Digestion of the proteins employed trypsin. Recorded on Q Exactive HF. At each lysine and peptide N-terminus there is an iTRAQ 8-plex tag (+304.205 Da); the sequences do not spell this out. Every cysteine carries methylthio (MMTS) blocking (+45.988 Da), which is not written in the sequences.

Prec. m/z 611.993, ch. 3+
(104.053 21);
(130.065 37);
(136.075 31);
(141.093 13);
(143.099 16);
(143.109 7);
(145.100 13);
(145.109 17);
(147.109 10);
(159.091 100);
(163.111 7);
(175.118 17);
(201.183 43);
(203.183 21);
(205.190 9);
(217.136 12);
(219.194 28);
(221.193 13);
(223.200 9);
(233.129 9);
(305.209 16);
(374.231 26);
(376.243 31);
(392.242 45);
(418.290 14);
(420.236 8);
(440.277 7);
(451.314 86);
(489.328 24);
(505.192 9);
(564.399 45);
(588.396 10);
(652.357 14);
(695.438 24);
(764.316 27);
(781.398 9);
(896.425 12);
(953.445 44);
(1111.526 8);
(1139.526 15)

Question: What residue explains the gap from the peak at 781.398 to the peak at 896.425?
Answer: The gap amounts to 115.027; the matching residue is aspartate (D) at residue mass 115.027.

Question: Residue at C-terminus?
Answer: Lysine (K).

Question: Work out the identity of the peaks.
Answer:
mz,ion
104.05,imm M
136.08,imm Y
159.09,imm W
305.21,intact tag
392.24,b1
451.31,y1
505.19,int. PYED
564.40,y2
652.36,b3
695.44,y3
781.40,b4
896.43,b5
953.45,b6
1111.53,a7
1139.53,b7

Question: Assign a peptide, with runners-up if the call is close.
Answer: SPYEDGWMIK, 0.99

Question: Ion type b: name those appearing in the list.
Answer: b1, b3, b4, b5, b6 and b7.

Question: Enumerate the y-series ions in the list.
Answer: y1, y2 and y3.

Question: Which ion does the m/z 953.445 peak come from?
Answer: m/z 953.445 = b6; the first 6 residues (SPYEDG), charge 1+.